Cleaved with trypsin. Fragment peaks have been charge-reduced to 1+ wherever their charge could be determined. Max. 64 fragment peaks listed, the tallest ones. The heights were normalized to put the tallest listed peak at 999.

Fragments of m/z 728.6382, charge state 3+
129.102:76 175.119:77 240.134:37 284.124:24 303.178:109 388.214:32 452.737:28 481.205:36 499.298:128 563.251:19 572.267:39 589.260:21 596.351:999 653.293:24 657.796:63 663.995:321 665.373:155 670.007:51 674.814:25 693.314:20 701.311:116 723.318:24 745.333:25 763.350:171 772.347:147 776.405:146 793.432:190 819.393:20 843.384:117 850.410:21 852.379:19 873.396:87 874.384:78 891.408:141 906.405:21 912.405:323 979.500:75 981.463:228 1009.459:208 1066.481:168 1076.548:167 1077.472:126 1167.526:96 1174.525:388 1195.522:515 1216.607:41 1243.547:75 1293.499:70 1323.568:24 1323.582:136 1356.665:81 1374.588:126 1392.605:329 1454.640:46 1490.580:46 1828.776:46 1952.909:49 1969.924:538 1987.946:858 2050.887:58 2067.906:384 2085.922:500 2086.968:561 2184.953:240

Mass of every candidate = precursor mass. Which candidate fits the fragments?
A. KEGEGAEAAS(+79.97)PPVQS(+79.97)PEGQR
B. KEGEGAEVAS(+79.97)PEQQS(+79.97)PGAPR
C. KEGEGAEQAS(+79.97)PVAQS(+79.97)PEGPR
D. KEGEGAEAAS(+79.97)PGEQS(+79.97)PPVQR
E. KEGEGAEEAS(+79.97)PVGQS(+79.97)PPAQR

The answer is D, KEGEGAEAAS(+79.97)PGEQS(+79.97)PPVQR. The b and y ions that match come to 8 for A, 3 for B, 3 for C, 13 for D and 4 for E.

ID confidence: high
Fragment assignments: y_1 175.119 | b_2-H2O 240.134 | internal PGE 284.124 | y_2 303.178 | y_4 499.298 | b_6 572.267 | y_5 596.351 | y_12-H3PO4²⁺ 657.796 | y_6-H3PO4 665.373 | y_13-H3PO4²⁺ 693.314 | b_7 701.311 | y_6-H2O 745.333 | y_6 763.350 | b_8 772.347 | y_7-H3PO4 793.432 | b_9 843.384 | y_7-H2O 873.396 | y_7-NH3 874.384 | y_7 891.408 | b_10-H3PO4 912.405 | y_9-H3PO4 979.500 | b_11-H3PO4 1009.459 | b_12-H3PO4 1066.481 | y_10-H3PO4 1076.548 | y_9 1077.472 | y_10 1174.525 | b_13-H3PO4 1195.522 | y_11-H3PO4 1243.547 | b_13 1293.499 | b_14-H3PO4 1323.582 | b_15-H3PO4 1490.580 | y_18-H3PO4 1828.776